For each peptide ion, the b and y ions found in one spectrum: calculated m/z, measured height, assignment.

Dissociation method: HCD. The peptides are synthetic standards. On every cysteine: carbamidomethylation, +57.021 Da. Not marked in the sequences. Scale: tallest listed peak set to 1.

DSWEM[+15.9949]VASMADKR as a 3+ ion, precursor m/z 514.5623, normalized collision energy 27
175.119 0.10 (y1+)
203.066 0.19 (b2+)
303.214 0.23 (y2+)
354.179 0.05 (y6++)
389.697 0.14 (y7++)
418.241 0.03 (y3+)
439.232 0.13 (y8++)
489.278 0.11 (y4+)
512.749 0.40 (y9++)
577.271 1.00 (y10++)
620.318 0.12 (y5+)
670.310 0.83 (y11++)
707.350 0.29 (y6+)
778.388 0.25 (y7+)
877.456 0.09 (y8+)

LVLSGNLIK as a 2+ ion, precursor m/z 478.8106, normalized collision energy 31
147.113 0.07 (y1+)
213.160 0.43 (b2+)
244.166 0.01 (y4++)
260.197 0.05 (y2+)
326.244 0.02 (b3+)
372.734 0.02 (y7++)
373.281 0.02 (y3+)
544.345 0.09 (y5+)
631.377 0.35 (y6+)
744.461 1.00 (y7+)
843.530 0.08 (y8+)

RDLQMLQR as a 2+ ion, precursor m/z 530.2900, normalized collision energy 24
175.119 1.00 (y1+)
272.135 0.54 (b2+)
379.205 0.14 (b6++)
385.219 0.10 (b3+)
513.278 0.23 (b4+)
547.302 0.08 (y4+)
644.318 0.37 (b5+)
675.361 0.13 (y5+)
757.403 0.35 (b6+)
788.445 0.61 (y6+)
885.461 0.90 (b7+)
903.472 0.50 (y7+)

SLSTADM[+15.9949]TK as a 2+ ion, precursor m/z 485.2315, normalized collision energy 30
147.113 0.24 (y1+)
201.123 0.50 (b2+)
248.160 0.04 (y2+)
288.155 0.04 (b3+)
395.196 0.07 (y3+)
510.223 0.10 (y4+)
581.260 0.27 (y5+)
682.308 0.22 (y6+)
769.340 1.00 (y7+)

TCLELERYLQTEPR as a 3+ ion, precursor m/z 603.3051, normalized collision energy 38
175.119 0.15 (y1+)
262.086 0.32 (b2+)
272.172 1.00 (y2+)
375.170 0.03 (b3+)
401.214 0.03 (y3+)
451.724 0.01 (b7++)
502.262 0.09 (y4+)
504.212 0.01 (b4+)
531.788 0.11 (y8++)
596.309 0.10 (y9++)
630.321 0.11 (y5+)
652.852 0.28 (y10++)
717.373 0.43 (y11++)
743.405 0.07 (y6+)
773.915 0.65 (y12++)
853.930 0.11 (y13++)
902.440 0.01 (b7+)
906.468 0.09 (y7+)
1062.569 0.01 (y8+)
1065.503 0.01 (b8+)
1178.587 0.01 (b9+)
1306.646 0.01 (b10+)
1407.694 0.01 (b11+)

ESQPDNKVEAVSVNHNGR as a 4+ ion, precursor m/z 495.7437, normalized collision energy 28
175.119 0.01 (y1+)
217.082 0.01 (b2+)
232.140 0.01 (y2+)
242.125 0.03 (y4++)
294.823 0.01 (y8+++)
299.146 0.05 (y5++)
345.140 0.01 (b3+)
346.183 0.05 (y3+)
348.680 0.04 (y6++)
392.196 0.16 (y7++)
394.539 0.01 (y11+++)
441.731 0.09 (y8++)
475.252 0.10 (y13+++)
477.249 0.13 (y9++)
483.242 0.07 (y4+)
513.594 0.07 (y14+++)
541.771 0.17 (y10++)
545.945 1.00 (y15+++)
583.611 0.05 (b16+++)
591.305 0.10 (y11++)
597.285 0.16 (y5+)
642.807 0.01 (b12++)
655.352 0.02 (y12++)
696.354 0.04 (y6+)
712.374 0.05 (y13++)
749.363 0.01 (b14++)
769.887 0.03 (y14++)
783.386 0.15 (y7+)
818.414 0.02 (y15++)
882.443 0.02 (y16++)
882.454 0.02 (y8+)
953.491 0.01 (y9+)
1082.534 0.01 (y10+)
1181.602 0.01 (y11+)

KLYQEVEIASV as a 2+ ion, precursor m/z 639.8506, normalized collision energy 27
118.086 0.17 (y1+)
205.118 0.87 (y2+)
242.186 0.02 (b2+)
276.155 0.13 (y3+)
381.213 0.04 (b6++)
389.239 0.02 (y4+)
405.250 0.03 (b3+)
445.735 0.17 (b7++)
502.277 0.10 (b8++)
518.282 0.02 (y5+)
533.308 0.03 (b4+)
537.795 0.04 (b9++)
581.311 0.04 (b10++)
617.350 0.01 (y6+)
662.351 0.09 (b5+)
761.419 0.21 (b6+)
890.462 1.00 (b7+)
1003.546 0.72 (b8+)
1074.583 0.67 (b9+)
1161.615 0.11 (b10+)

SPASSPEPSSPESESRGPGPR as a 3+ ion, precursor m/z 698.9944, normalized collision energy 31
185.092 0.13 (b2+)
256.129 0.16 (b3+)
343.161 0.08 (b4+)
363.704 0.01 (y7++)
426.246 0.01 (y4+)
430.193 0.06 (b5+)
471.741 0.02 (y9++)
483.267 0.01 (y5+)
584.789 0.03 (y11++)
628.305 0.01 (y12++)
656.289 0.02 (b7+)
671.821 0.01 (y13++)
720.347 0.35 (y14++)
726.401 0.01 (y7+)
784.869 0.06 (y15++)
833.395 1.00 (y16++)
876.911 0.30 (y17++)
912.406 0.01 (b19++)
920.427 0.30 (y18++)
942.475 0.01 (y9+)
955.946 0.18 (y19++)

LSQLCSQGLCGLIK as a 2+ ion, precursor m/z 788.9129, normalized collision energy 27
147.113 0.45 (y1+)
201.123 0.06 (b2+)
260.197 0.53 (y2+)
329.182 0.65 (b3+)
373.281 0.03 (y3+)
430.302 0.18 (y4+)
442.266 0.27 (b4+)
568.284 0.07 (y10++)
590.333 0.29 (y5+)
602.297 0.13 (b5+)
624.826 0.10 (y11++)
688.855 0.13 (y12++)
703.417 0.05 (y6+)
732.371 0.11 (y13++)
760.439 0.44 (y7+)
817.387 0.07 (b7+)
874.409 0.03 (b8+)
888.497 0.17 (y8+)
975.529 0.71 (y9+)
987.493 0.06 (b9+)
1135.560 1.00 (y10+)
1248.644 0.41 (y11+)
1317.629 0.05 (b12+)
1376.703 0.07 (y12+)

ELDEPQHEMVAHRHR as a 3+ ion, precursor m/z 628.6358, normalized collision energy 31
175.119 0.18 (y1+)
243.134 0.05 (b2+)
312.178 0.04 (y2+)
358.161 0.05 (b3+)
453.746 0.04 (y7++)
487.203 0.02 (b4+)
518.267 0.09 (y8++)
584.256 0.02 (b5+)
586.796 0.25 (y9++)
650.826 0.10 (y10++)
699.352 1.00 (y11++)
763.873 0.23 (y12++)
821.387 0.48 (y13++)
877.929 0.04 (y14++)

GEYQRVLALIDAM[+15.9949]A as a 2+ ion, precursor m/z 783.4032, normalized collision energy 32
187.071 0.09 (b2+)
237.090 0.94 (y2+)
308.127 0.29 (y3+)
350.135 0.02 (b3+)
423.154 0.20 (y4+)
423.727 0.04 (b7++)
459.246 0.18 (b8++)
478.193 0.01 (b4+)
515.788 0.27 (b9++)
536.238 0.13 (y5+)
572.330 0.05 (b10++)
629.843 0.05 (b11++)
634.294 0.14 (b5+)
649.323 0.03 (y6+)
665.362 0.02 (b12++)
720.360 0.02 (y7+)
733.363 0.14 (b6+)
846.447 0.41 (b7+)
917.484 0.61 (b8+)
1030.568 1.00 (b9+)
1143.652 0.71 (b10+)
1258.679 0.73 (b11+)
1329.716 0.33 (b12+)